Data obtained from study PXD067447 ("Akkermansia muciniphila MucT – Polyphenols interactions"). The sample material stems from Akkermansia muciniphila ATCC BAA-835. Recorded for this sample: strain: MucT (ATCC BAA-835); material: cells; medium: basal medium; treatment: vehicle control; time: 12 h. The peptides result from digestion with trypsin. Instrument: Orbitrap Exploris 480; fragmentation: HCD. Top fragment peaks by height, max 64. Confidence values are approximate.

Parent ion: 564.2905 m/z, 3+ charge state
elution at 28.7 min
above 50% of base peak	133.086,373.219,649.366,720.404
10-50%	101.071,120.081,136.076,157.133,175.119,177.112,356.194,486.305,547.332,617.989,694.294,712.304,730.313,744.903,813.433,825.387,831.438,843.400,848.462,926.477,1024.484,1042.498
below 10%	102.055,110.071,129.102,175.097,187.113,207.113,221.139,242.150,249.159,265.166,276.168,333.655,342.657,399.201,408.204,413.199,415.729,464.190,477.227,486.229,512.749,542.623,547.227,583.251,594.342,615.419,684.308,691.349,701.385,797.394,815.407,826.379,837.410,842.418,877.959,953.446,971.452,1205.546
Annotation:
y_1: 175.119
y_2: 276.168
y_3: 373.219
y_3²⁺: 187.113
y_4: 486.305
y_5: 649.366
y_6: 720.404
y_7: 848.462
b_6: 583.251
b_7: 730.313
b_8: 843.400
b_9: 971.452
b_9²⁺: 486.229
b_10: 1042.498
b_11: 1205.546
y_3-NH3: 356.194
y_7-NH3: 831.438
y_7-H2O²⁺: 415.729
b_5-H2O: 464.190
b_7-H2O: 712.304
b_8-H2O: 825.387
b_8-H2O²⁺: 413.199
b_9-H2O: 953.446
b_9-H2O²⁺: 477.227
b_10-H2O: 1024.484
b_10-H2O²⁺: 512.749
a_1: 102.055
a_8: 815.407
int. IQ: 242.150
Q immonium: 101.071
H immonium: 110.071
F immonium: 120.081
Y immonium: 136.076
Top candidate: EGTGHTFIQAYIPTR (0.99)
Mods: none
Formula: C76H115N21O23
Matched intensity: 64%
Cleavages seen: 9 of 14
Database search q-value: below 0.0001
Taxon: Akkermansia muciniphila